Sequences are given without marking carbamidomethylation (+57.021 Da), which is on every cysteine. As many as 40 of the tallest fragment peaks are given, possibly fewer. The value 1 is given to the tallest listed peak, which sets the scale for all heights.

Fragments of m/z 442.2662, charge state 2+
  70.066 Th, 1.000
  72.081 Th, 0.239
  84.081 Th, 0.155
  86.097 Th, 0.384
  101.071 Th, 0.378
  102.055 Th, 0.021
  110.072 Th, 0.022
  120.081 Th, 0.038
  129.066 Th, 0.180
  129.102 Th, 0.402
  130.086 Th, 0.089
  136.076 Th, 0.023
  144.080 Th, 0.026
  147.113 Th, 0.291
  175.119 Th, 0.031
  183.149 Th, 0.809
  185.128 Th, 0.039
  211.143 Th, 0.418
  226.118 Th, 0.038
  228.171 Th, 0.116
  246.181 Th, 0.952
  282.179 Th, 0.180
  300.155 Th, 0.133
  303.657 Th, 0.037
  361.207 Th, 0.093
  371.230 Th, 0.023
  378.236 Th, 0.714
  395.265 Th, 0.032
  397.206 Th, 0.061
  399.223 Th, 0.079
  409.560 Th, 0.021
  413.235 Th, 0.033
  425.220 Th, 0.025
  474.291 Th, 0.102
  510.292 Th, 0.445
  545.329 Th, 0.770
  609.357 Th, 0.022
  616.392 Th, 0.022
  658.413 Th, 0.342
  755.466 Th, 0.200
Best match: GAPIALDVK
Estimated confidence: 99%
Not ruled out: none found
Modifications: none | Elemental formula: C40H70N10O12 | Mass error: +0.4 ppm | Matched intensity: 96% | Precursor neutral mass: 882.518 Da
Marked peaks: 147.113 is y1, 246.181 is y2, 361.207 is y3, 474.291 is y4, 545.329 is y5, 658.413 is y6, 755.466 is y7, 378.236 is y7²⁺, 129.066 is b2, 226.118 is b3, 129.102 is y1-H2O, 130.086 is y1-NH3, 228.171 is y2-H2O, 101.071 is a2, 183.149 is int. PI-CO, 185.128 is int. IA, 211.143 is int. PI, 282.179 is int. API, 300.155 is int. ALD, 395.265 is int. PIAL, 399.223 is int. ALDV, 510.292 is int. PIALD, 609.357 is int. PIALDV, 70.066 is imm. P, 72.081 is imm. V, 84.081 is imm. K-NH3, 86.097 is imm. L/I

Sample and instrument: The sample was sourced from Burkholderia sp. H5.7(2011). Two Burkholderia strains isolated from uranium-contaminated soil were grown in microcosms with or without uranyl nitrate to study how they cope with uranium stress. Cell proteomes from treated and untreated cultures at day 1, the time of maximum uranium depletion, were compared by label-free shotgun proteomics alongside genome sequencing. Recorded for this sample: strain: SRS-46; genome: SAMN08567954; material: cells; treatment: untreated (no uranium); dose: 0 µM uranium; time: 1 day; medium: 4 M medium with 0.04% yeast extract. Protein digestion was performed with trypsin. Instrument used: Q Exactive.